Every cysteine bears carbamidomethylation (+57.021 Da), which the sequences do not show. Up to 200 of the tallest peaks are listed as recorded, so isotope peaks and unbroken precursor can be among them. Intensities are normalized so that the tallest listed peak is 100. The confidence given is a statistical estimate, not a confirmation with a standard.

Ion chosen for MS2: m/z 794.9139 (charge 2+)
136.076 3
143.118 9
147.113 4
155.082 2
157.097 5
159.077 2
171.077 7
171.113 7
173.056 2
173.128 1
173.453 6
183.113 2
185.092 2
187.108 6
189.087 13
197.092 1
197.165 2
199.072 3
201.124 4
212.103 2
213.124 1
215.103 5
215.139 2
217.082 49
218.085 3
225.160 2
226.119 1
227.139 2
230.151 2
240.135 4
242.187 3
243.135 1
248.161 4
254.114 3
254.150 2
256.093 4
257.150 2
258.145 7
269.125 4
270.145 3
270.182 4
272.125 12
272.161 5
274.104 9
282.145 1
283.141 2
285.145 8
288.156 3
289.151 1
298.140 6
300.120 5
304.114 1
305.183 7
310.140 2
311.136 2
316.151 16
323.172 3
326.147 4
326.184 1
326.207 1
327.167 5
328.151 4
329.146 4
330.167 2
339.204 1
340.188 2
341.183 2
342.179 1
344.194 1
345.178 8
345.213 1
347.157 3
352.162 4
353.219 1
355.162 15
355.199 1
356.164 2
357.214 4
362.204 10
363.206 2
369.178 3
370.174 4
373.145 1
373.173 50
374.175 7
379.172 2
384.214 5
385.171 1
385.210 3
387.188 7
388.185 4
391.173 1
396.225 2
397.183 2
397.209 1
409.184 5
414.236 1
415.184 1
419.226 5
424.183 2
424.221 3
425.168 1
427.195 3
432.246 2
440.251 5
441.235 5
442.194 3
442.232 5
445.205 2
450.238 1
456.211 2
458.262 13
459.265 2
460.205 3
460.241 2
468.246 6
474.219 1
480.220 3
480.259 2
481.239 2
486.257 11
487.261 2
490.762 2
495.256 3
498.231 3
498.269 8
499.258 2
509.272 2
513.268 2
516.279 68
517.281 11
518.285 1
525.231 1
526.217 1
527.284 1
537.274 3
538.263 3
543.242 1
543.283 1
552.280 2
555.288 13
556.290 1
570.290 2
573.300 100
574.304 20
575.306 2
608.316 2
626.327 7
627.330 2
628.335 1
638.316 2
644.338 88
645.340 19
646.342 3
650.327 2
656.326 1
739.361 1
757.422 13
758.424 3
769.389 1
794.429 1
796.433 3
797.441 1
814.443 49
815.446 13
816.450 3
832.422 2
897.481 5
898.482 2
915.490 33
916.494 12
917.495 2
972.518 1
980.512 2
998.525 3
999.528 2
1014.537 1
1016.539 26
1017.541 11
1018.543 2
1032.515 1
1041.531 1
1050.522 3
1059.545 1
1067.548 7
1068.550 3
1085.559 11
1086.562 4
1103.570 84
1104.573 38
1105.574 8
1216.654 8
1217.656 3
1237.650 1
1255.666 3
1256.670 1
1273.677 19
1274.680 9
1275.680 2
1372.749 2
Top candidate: TDVGISTTGIAGPGGGTK
Estimated probability: 99%
Lower-ranked matches: none
Molecular formula: C66H113N19O26
Theoretical neutral mass: 1587.8104 Da
Precursor error: +1.8 ppm
Cleavages seen: 15 of 17
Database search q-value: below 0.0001
Protein: CinA-like protein (cinA, D5RF01)
Location: 333-350
Neutral mass: 1587.813 Da
Fragment assignments: int(GI-CO) 143.118, y1 147.113, int(GP) 155.082, int(VG) 157.097, int(TG) 159.077, int(GI) 171.113, int(IS-CO) 173.128, int(IS-H2O) 183.113, int(DV-CO) 187.108, a2 189.087, b2-H2O 199.072, int(IS) 201.124, int(GPG) 212.103, int(DV) 215.103, b2 217.082, b2 iso1 218.085, int(AGP) 226.119, y2-H2O 230.151, int(GIS-H2O) 240.135, y2 248.161, int(TGI-H2O) 254.150, int(GIS) 258.145, int(GPGG) 269.125, int(VGI) 270.182, int(DVG) 272.125, int(TGI) 272.161, int(AGPG) 283.141, a3 288.156, b3-H2O 298.140, y3 305.183, b3 316.151, int(IAGP) 339.204, y4-H2O 344.194, y4-NH3 345.178, int(STTG) 347.157, b4-H2O 355.162, b4-H2O iso1 356.164, int(VGIS) 357.214, y4 362.204, y4 iso1 363.206, int(PGGGT) 370.174, b4 373.173, b4 iso1 374.175, int(DVGI) 385.210, y5 419.226, a5 458.262, a5 iso1 459.265, b5-H2O 468.246, b5 486.257, b5 iso1 487.261, y6-H2O 498.269, y6 516.279, y6 iso1 517.281, y6 iso2 518.285, y13-H2O^2 543.283, y7 573.300, y7 iso1 574.304, y7 iso2 575.306, y8-H2O 626.327, y8-H2O iso1 627.330, y8-H2O iso2 628.335, y8 644.338, y8 iso1 645.340, y8 iso2 646.342, b7-H2O 656.326, y9 757.422, y9 iso1 758.424, y10 814.443, y10 iso1 815.446, y10 iso2 816.450, y11-H2O 897.481, y11-H2O iso1 898.482, y11 915.490, y11 iso1 916.494, y11 iso2 917.495, b11-H2O 998.525, b11-H2O iso1 999.528, y13-H2O 1085.559, y13-H2O iso1 1086.562, y13 1103.570, y13 iso1 1104.573, y13 iso2 1105.574, y14 1216.654, y14 iso1 1217.656, y15-H2O 1255.666, y15-H2O iso1 1256.670, y15 1273.677, y15 iso1 1274.680, y15 iso2 1275.680, y16 1372.749

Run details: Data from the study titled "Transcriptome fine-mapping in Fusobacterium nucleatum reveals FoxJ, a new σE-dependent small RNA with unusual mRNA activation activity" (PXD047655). The specimen is from Fusobacterium nucleatum subsp. nucleatum ATCC 23726. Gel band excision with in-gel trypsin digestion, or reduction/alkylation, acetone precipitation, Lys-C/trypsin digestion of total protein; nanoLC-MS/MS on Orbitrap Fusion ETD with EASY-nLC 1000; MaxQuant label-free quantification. Recorded for this sample: strain: ATCC 23726; material: cells; genome: NZ_CP028109.1. Proteins were subjected to digestion with trypsin. Instrument used: Orbitrap Fusion. Fragmentation used: HCD.